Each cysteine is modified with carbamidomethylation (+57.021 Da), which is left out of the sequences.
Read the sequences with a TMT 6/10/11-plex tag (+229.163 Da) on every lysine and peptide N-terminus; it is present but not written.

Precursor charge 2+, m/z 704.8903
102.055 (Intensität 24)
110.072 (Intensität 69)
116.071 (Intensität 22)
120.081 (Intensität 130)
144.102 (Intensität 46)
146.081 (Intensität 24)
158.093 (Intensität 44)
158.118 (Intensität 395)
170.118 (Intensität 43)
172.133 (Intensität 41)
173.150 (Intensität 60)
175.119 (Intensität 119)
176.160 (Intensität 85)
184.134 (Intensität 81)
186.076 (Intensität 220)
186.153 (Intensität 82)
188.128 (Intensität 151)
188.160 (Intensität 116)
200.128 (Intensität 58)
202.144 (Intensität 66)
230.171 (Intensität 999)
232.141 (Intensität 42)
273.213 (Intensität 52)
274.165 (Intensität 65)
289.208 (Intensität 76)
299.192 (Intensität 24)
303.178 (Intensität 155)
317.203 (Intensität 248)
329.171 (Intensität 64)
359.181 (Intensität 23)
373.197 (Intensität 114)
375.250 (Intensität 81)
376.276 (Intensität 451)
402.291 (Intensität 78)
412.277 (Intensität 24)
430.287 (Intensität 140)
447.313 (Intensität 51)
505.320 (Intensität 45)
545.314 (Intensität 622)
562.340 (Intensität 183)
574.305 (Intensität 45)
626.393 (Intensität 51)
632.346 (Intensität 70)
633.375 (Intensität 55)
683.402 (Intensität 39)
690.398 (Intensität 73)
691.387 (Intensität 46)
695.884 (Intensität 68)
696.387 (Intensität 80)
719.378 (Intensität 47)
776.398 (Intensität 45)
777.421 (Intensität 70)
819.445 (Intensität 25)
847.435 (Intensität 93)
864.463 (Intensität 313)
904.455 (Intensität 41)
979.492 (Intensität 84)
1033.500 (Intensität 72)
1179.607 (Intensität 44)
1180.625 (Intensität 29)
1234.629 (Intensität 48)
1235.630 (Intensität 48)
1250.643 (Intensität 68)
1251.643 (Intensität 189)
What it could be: {"SLDSSGAGEK": "confident"}
Theoretical neutral mass: 1407.7611 Da
Mass error: +3.5 ppm
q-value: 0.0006
Protein match: Bcl-2-like protein 13 (Bcl2l13, P59017)
Position in protein: 285-294
Taxon: Mus musculus
Order taken from the database: none
Assignments: 102.055: imm. E, 230.171: cleaved tag, 289.208: a1, 317.203: b1, 376.276: y1, 402.291: a2, 412.277: b2-H2O, 430.287: b2, 505.320: y2, 545.314: b3, 562.340: y3, 632.346: b4, 633.375: y4, 690.398: y5, 691.387: a5, 695.884: precursor-H2O++, 696.387: precursor-H2O++ M+1, 719.378: b5, 776.398: b6, 819.445: a7, 847.435: b7, 864.463: y7, 904.455: b8, 979.492: y8, 1033.500: b9

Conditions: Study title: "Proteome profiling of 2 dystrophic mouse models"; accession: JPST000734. The origin of the sample is Mus musculus. Recorded for this sample: strain: C57BL/6 background; material: tibialis anterior muscle; health: mixed: healthy and Duchenne muscular dystrophy models; multiplexed genotypes: wild type, mdx, mdx52 (3 mice each); fraction: IEF fraction 37. Proteolytic enzyme: trypsin. Instrument = Q Exactive; fragmentation = HCD.